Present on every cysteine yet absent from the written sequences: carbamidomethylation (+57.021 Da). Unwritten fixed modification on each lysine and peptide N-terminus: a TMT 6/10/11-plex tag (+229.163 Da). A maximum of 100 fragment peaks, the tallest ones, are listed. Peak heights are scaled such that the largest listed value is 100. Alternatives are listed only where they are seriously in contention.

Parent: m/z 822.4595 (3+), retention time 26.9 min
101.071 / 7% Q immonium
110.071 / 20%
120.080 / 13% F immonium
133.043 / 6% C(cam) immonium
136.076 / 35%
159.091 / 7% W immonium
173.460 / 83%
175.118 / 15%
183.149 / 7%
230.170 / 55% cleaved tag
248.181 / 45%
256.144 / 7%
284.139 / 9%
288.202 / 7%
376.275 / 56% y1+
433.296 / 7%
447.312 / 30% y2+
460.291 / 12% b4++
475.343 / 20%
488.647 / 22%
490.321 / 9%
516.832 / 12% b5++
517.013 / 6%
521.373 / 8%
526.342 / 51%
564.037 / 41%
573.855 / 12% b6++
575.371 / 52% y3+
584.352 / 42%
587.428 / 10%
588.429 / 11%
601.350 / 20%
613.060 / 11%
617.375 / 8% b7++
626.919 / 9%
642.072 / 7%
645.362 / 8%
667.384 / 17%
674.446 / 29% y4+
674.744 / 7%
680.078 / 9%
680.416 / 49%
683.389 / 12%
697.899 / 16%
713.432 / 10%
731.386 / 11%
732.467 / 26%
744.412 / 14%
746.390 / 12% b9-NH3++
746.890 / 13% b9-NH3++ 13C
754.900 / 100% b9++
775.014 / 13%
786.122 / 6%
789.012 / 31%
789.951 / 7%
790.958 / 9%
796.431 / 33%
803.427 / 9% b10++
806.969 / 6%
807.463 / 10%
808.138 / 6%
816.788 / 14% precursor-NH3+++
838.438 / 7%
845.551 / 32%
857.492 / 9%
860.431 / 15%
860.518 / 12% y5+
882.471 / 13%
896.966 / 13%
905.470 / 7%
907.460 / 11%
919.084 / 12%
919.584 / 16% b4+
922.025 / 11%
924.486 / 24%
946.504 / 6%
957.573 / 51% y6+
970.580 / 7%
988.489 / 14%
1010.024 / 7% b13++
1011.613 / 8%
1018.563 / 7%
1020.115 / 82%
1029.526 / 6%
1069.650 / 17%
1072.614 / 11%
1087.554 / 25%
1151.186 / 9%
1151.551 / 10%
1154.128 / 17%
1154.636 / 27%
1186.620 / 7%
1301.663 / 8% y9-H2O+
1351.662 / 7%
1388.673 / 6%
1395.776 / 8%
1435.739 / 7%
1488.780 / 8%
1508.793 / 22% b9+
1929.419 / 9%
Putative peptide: FKNALNSCDPWVQAK - 98%
Chemical formula: C103[13C]12H180N25[15N]3O29S | Theoretical neutral mass: 2464.3505 Da | Precursor error: +2.5 ppm | Intensity explained: 31% | Cleavages seen: 10 of 14 | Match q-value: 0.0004 | Residues whose order the peaks leave open: F1-A4, C8-D9

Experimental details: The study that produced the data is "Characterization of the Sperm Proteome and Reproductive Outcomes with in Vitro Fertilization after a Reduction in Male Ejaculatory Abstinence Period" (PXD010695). Sample: Homo sapiens. The sample: material: sperm from semen; clinical group: normal. The proteins had been digested by trypsin. Spectra were acquired by HCD fragmentation; the instrument was Orbitrap Fusion.